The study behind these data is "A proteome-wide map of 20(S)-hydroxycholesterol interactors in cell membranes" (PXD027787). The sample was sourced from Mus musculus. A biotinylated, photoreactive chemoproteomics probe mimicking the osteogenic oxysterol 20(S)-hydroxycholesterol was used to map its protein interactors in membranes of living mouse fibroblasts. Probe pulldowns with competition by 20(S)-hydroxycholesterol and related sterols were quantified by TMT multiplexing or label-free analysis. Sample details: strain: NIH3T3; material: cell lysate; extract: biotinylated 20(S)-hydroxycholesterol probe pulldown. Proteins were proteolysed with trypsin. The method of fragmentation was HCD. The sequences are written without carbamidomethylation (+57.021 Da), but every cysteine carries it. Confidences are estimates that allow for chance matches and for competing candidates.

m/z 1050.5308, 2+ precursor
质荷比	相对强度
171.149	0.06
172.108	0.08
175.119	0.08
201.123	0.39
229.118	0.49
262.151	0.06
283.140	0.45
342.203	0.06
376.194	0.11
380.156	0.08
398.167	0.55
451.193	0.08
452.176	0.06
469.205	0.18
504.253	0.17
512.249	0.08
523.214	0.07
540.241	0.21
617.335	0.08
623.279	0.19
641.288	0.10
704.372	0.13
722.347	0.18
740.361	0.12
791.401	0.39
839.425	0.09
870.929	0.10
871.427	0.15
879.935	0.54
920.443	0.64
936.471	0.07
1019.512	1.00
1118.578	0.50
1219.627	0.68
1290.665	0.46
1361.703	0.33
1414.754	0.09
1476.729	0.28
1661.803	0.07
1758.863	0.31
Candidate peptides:
  DLLPGQDAATVVESSIQNSR | 0.99
Chemical formula: C87H146N26O34 | Explained intensity: 87% | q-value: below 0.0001 | Protein: Interleukin-1 receptor-like 1 (Il1rl1, P14719) | Position in protein: 428-447 | Protein's organism: Mus musculus | Measured neutral mass: 2099.047 Da | Stretches of unproven order: D1-L2, G5-Q6
Peak annotations: 175.119 is y1 | 262.151 is y2 | 376.194 is y3 | 504.253 is y4 | 617.335 is y5 | 704.372 is y6 | 791.401 is y7 | 920.443 is y8 | 1019.512 is y9 | 1118.578 is y10 | 1219.627 is y11 | 1290.665 is y12 | 1361.703 is y13 | 1476.729 is y14 | 1661.803 is y16 | 1758.863 is y17 | 879.935 is y17++ | 936.471 is y18++ | 229.118 is b2 | 342.203 is b3 | 870.929 is y17-H2O++ | 871.427 is y17-NH3++ | 201.123 is a2 | 283.140 is internal-PGQ | 398.167 is internal-PGQD | 469.205 is internal-PGQDA | 540.241 is internal-PGQDAA